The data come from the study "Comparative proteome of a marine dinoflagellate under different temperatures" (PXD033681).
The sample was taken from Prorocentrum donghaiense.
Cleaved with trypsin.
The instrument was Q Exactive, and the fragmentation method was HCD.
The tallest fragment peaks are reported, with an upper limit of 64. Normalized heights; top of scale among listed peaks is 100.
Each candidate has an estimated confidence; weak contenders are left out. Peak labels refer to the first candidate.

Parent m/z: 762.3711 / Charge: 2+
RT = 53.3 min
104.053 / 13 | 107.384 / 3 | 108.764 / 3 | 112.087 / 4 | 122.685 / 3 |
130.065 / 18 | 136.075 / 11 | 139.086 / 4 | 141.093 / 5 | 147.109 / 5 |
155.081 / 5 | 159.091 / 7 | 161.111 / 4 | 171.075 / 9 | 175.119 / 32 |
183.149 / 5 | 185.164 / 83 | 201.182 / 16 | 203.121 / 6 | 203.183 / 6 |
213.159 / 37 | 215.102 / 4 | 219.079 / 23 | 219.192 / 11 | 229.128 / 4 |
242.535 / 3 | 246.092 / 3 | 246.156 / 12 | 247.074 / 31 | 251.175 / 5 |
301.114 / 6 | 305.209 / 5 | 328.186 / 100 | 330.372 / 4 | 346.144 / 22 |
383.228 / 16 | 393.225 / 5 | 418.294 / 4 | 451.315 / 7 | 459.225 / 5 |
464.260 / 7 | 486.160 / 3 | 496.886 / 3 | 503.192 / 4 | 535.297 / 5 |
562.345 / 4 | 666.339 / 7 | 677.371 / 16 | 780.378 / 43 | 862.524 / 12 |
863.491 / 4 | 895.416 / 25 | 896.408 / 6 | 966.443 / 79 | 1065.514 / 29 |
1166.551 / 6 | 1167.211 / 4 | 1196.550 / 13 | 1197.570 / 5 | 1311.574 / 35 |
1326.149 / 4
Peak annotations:
  104.053 M immonium
  112.087 R-NH3 immonium
  175.119 y1
  185.164 a2
  213.159 b2
  215.102 internal VD
  219.079 internal DM-CO
  229.128 y2-NH3
  246.092 internal NM
  246.156 y2
  247.074 internal DM
  301.114 internal ADN
  328.186 b3
  346.144 internal VDM
  393.225 y3
  459.225 b4
  464.260 y4
  535.297 y5
  666.339 y6
  780.378 y7
  895.416 y8
  966.443 y9
  1065.514 y10
  1196.550 y11
  1311.574 y12
ID: LVDMVADNMAAFAR, very strong, 99%
Mods: none; Elemental formula: C65H106N18O20S2; Calculated monoisotopic mass: 1522.7272 Da; Matched intensity: 73%; Bonds covered: 12 of 13; Source protein: Phosphoglycerate dehydrogenase (PCOR1329_LOCUS62763, A0ABN9VZZ8); Observed mass: 1522.728 Da; Order not fixed by the main ion series: L1-V2